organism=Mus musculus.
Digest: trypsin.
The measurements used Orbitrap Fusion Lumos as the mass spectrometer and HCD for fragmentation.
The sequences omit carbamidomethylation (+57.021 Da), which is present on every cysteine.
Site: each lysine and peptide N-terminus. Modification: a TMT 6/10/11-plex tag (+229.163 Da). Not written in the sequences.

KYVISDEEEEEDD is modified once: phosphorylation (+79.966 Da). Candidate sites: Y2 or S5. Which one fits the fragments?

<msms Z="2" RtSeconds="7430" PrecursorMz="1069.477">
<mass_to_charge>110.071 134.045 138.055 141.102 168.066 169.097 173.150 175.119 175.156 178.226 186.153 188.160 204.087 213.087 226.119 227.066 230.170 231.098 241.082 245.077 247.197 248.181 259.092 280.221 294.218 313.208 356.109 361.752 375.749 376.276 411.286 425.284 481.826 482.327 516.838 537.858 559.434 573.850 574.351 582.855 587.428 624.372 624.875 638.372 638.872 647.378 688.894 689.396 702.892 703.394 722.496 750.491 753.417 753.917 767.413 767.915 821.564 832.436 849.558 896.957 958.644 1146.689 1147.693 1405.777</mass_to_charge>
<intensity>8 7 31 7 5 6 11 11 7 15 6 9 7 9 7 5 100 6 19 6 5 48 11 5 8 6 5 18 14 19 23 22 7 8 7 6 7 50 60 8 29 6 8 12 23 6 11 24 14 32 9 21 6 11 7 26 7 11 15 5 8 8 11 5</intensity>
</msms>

S5 fits b2 at 750.491 and b3 at 849.558; the alternative, Y2, fails to. The modification is on S5: KYVIS[Phospho]DEEEEEDD.

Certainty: 99%
Interpreted peaks: 134.045 is y1, 230.170 is cleaved tag, 559.434 is a1, 573.850 is b6-H3PO4^2, 574.351 is b6-H3PO4^2 iso1, 587.428 is b1, 638.372 is b7-H3PO4^2, 702.892 is b8-H3PO4^2, 722.496 is a2, 750.491 is b2, 767.413 is b9-H3PO4^2, 821.564 is a3, 849.558 is b3, 1146.689 is b6-H3PO4